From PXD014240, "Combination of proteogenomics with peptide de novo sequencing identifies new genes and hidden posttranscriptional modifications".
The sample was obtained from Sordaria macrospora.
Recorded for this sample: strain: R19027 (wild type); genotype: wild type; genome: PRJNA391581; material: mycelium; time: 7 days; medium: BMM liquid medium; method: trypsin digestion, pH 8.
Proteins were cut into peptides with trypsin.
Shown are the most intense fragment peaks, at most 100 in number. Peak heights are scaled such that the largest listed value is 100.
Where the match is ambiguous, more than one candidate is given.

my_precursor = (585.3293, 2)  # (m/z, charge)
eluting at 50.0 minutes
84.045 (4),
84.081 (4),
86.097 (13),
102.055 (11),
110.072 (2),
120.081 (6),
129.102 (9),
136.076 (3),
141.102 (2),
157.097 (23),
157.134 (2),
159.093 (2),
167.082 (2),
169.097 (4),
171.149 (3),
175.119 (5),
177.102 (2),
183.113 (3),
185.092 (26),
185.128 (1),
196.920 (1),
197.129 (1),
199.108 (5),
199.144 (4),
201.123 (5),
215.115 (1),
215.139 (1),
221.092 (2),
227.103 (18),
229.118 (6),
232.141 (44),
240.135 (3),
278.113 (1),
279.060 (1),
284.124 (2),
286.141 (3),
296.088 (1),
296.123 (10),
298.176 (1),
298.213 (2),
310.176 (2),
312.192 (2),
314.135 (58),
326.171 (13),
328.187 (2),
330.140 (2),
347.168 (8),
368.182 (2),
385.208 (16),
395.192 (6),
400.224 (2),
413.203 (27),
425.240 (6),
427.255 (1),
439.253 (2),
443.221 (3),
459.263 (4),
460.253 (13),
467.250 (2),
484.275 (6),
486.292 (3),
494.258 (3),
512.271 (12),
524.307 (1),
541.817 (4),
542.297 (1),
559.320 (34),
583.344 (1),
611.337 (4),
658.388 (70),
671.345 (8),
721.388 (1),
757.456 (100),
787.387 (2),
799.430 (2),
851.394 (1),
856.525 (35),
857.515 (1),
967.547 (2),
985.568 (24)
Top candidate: SPEVVVVLDGR (99%)
Mods: none
Elemental formula: C51H88N14O17
Calculated monoisotopic mass: 1168.6452 Da
Mass error: -1.0 ppm
Cleavages seen: 10 of 10
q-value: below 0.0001
Protein: RAVE complex protein Rav1 C-terminal domain-containing protein (SMACR_02385, A0A8S8ZR01)
Residues: 308-318
Species: Sordaria macrospora
Precursor neutral mass: 1168.644 Da
Stretches of unproven order: none
Ion assignments:
757.46	y7
658.39	y6
314.14	b3
232.14	y2
856.53	y8
559.32	y5
413.20	b4
185.09	b2
985.57	y9
157.10	a2
227.10	int. PE
385.21	a4
460.25	y4
86.10	imm(L/I)
326.17	int. PEV
512.27	b5
102.06	imm(E)
296.12	b3-H2O
347.17	y3
484.28	a5
425.24	int. PEVV
395.19	b4-H2O
229.12	int. EV
175.12	y1
201.12	int. EV-CO
199.11	int. PE-CO
611.34	b6
199.14	int. VV
541.82	y10^2+
84.05	imm(E-H2O)
494.26	b5-H2O
171.15	int. VV-CO
286.14	a3
443.22	y4-NH3
330.14	y3-NH3
328.19	int. EVV
298.21	int. VVV
167.08	b2-H2O
310.18	int. EVV-H2O
215.12	y2-NH3
427.26	int. EVVV
542.30	y5-NH3
524.31	int. PEVVV
583.34	a6